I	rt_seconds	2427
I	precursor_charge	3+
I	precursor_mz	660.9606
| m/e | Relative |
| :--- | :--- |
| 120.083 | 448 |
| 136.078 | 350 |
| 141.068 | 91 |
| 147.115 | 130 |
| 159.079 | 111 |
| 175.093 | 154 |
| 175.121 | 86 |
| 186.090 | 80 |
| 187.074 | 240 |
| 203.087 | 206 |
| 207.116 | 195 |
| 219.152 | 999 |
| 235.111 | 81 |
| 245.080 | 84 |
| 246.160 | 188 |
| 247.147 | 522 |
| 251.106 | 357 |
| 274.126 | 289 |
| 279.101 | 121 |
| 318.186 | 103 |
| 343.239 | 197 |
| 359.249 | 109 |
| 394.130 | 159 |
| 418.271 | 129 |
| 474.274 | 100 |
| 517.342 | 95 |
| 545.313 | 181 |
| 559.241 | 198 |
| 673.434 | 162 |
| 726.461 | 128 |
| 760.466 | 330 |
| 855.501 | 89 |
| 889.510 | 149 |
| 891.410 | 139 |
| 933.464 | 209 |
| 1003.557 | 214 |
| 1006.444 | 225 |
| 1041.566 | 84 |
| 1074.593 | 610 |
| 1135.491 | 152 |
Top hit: YASGGFIHYC(+57.02)EYPNM(+15.99)R
Estimated probability: 45%
Lower-ranked matches: none in contention
Neutral mass: 1979.860 Da
Ions assigned:
- immonium F, 120.083
- immonium Y, 136.078
- y1, 175.121
- a2, 207.116
- b2, 235.111

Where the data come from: Proteolytic enzyme: trypsin. Instrument and fragmentation method: Q Exactive HF-X, HCD.